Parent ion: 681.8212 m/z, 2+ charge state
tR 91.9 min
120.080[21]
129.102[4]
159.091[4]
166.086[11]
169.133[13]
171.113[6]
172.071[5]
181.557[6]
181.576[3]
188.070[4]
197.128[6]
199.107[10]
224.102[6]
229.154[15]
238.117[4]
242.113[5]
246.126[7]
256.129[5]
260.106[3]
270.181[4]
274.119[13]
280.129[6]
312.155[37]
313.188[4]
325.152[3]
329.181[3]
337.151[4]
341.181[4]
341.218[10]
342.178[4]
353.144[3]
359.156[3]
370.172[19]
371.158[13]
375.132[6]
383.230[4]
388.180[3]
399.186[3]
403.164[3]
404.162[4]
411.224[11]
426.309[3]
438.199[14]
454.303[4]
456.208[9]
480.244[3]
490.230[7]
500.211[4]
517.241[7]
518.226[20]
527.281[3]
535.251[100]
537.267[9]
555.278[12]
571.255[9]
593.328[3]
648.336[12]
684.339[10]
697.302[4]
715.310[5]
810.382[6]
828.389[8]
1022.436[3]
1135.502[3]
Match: GSPVDVC(cam)IPTGNF
How sure: firm, 99%
Close rivals: none found
Precursor mass error: -0.5 ppm
Bond coverage: 10 of 12
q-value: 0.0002
Source protein: Threonine synthase-like 1 (THNSL1, Q8IYQ7)
Residues: 499-511
Measured neutral mass: 1361.628 Da
Ions assigned:
  535.251 y5
  312.155 internal-PVD
  120.080 imm. F
  518.226 y5-NH3
  370.172 internal-PTGN
  438.199 y4
  274.119 internal-C(cam)I
  169.133 internal-PV-CO
  555.278 b6
  648.336 y6
  411.224 internal-PVDV
  166.086 y1
  199.107 internal-PT
  684.339 internal-PVDVC(cam)I
  537.267 b6-H2O
  571.255 internal-PVDVC(cam)
  456.208 b5
  828.389 b8
  246.126 internal-C(cam)I-CO
  517.241 y5-H2O
  224.102 b3-H2O
  171.113 internal-PT-CO
  375.132 internal-DVC(cam)
  280.129 y2
  197.128 internal-PV
  810.382 b8-H2O
  242.113 b3
  256.129 internal-PTG
  172.071 internal-GN
  715.310 b7
  313.188 a4
  697.302 b7-H2O
  238.117 internal-PTG-H2O
  341.181 b4
  337.151 y3
  399.186 internal-SPVD
  260.106 internal-VC(cam)
  527.281 a6

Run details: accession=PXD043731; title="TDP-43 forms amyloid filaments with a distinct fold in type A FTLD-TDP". The analysed material came from Homo sapiens. Cleavage enzyme: chymotrypsin. The spectra come from Orbitrap Eclipse, and fragmentation was by HCD.